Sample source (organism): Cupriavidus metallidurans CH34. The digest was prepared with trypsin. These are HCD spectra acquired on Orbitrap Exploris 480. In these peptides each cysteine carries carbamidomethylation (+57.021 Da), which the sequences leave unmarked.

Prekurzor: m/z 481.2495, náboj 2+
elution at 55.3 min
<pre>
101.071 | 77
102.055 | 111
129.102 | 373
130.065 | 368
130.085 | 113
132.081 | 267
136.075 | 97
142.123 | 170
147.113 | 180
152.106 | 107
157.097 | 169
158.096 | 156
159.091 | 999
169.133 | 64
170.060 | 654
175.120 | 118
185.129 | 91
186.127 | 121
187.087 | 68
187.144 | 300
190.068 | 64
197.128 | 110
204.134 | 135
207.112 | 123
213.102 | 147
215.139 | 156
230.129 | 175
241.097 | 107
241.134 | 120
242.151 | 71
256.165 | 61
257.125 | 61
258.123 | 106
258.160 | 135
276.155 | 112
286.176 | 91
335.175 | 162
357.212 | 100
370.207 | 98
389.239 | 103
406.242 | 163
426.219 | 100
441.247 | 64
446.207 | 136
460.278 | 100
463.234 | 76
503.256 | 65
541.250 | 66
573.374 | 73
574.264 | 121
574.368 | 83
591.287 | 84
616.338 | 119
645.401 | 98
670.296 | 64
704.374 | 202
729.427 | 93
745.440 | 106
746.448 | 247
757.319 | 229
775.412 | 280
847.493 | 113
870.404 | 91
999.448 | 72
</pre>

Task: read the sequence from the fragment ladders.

The precursor sits at m/z 481.2495 with charge 2+, so the neutral mass is 960.484 Da.

y ladder, read from the C-terminal end, beginning with water plus a proton (19.018):
y1 147.113: +128.095 = K
y2 204.134: +57.021 = G
y3 335.175: +131.041 = M
y4 463.234: +128.059 = Q
y5 591.287: +128.053 = Q
y6 704.374: +113.087 = L/I
y7 775.412: +71.038 = A
Delta (MH+ - last y): 186.08 = W

The matching peptide is WALQQMGK; 960.485 Da is its calculated mass. Telling L from I takes more than these masses.

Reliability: 0.99
Annotation:
* 101.07 = immonium Q
* 129.10 = y1-H2O
* 130.09 = y1-NH3
* 147.11 = y1
* 159.09 = immonium W
* 204.13 = y2
* 230.13 = a2
* 258.12 = b2
* 335.18 = y3
* 370.21 = int(LQQ)
* 441.25 = int(ALQQ)
* 446.21 = y4-NH3
* 463.23 = y4
* 574.26 = y5-NH3
* 591.29 = y5
* 704.37 = y6
* 775.41 = y7
Another precursor seems to contribute: WVGVELSEDNHR (3+), giving y1 175.12, y3 426.22, y4 541.25, y6 757.32, y7 870.40, y8 999.45